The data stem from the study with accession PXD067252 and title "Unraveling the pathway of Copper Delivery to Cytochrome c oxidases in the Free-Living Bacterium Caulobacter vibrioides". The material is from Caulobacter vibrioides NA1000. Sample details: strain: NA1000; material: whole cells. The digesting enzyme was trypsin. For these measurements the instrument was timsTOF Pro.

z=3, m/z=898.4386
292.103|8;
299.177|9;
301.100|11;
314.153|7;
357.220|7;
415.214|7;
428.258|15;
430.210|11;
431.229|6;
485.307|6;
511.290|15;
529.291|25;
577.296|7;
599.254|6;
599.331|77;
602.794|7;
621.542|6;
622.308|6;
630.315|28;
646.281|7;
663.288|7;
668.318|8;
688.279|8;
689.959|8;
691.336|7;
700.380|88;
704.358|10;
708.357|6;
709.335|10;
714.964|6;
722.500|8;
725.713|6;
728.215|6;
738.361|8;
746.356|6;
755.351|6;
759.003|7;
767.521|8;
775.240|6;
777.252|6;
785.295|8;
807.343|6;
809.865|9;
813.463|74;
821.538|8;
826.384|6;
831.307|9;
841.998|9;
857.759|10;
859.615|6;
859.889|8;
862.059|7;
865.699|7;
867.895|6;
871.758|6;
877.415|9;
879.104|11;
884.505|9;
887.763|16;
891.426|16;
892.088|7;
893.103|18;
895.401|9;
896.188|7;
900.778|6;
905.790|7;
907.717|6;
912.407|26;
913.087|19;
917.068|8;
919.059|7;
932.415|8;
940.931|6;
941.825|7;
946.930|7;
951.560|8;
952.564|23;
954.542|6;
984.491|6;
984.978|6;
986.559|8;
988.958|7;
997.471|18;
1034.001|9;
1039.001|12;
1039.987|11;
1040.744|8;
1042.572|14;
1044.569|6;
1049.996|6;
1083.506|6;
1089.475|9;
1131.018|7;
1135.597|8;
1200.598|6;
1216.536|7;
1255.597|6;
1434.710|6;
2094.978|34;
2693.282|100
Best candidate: KDLATFQTNSDGGVGC[+57.0215]GTALTPAGQAR (firm, 99%)
Mods: carbamidomethylation on C16
Calculated mass: 2692.2875 Da
Backbone bonds with an ion: 13 of 26
Protein's organism: Caulobacter vibrioides
Precursor neutral mass: 2692.294 Da
Order not shown by the fragments: K1-L3, F6-G12, G17-T18, P22-A23, G24-R27
Matched peaks:
- 357.220: b3
- 428.258: b4
- 431.229: y4
- 511.290: b5-H2O
- 529.291: b5
- 599.331: y6
- 630.315: y13²⁺
- 668.318: b13²⁺
- 700.380: y7
- 708.357: y15²⁺
- 709.335: b14-NH3²⁺
- 746.356: b15²⁺
- 813.463: y8
- 826.384: b16²⁺
- 884.505: y9
- 932.415: b19-NH3²⁺
- 940.931: b19²⁺
- 988.958: b20-NH3²⁺
- 997.471: b20²⁺
- 1039.001: b21-H2O²⁺
- 1042.572: y11
- 1434.710: b14
- 2094.978: b21